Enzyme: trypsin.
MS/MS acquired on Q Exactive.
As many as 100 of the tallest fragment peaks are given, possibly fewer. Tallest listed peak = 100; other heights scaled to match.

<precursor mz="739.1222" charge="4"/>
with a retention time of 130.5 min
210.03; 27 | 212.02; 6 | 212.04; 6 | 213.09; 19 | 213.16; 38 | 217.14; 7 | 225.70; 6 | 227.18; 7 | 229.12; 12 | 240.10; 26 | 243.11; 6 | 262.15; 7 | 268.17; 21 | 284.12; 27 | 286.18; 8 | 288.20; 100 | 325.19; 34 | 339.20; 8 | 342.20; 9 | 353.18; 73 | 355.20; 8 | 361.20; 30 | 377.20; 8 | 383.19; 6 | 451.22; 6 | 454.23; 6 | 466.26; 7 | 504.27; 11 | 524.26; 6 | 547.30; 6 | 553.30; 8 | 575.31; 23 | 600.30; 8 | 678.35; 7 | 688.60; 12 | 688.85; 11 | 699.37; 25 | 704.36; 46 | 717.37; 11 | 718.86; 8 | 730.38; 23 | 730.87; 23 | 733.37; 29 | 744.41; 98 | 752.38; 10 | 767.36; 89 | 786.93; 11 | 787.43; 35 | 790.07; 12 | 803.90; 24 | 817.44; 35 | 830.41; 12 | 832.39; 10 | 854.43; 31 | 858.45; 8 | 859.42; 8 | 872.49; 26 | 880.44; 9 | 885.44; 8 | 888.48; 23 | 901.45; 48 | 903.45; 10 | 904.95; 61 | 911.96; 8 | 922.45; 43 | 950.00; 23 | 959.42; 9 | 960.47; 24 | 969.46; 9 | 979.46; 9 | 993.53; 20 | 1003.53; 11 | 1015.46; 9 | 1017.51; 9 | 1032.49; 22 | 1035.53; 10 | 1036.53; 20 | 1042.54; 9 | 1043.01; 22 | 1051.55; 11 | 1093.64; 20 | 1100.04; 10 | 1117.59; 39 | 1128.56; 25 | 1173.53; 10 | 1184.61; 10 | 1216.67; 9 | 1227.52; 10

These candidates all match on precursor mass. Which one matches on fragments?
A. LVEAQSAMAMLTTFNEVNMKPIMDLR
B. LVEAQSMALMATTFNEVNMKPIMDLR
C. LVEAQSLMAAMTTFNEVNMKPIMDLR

A: LVEAQSAMAMLTTFNEVNMKPIMDLR. b and y ion matches: 17 for A, 13 for B and 12 for C.

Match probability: 0.99
Annotated peaks:
213.16  b2
288.20  y2
342.20  b3
524.26  b5-NH3
699.37  b7
730.38  y12^2
744.41  y6
752.38  y19^3
803.90  y13^2
830.41  b8
854.43  y14^2
872.49  y7
901.45  b9
904.95  y15^2
1003.53  y8
1015.46  b10-NH3
1032.49  b10
1117.59  y9
1128.56  b11-NH3
1216.67  y10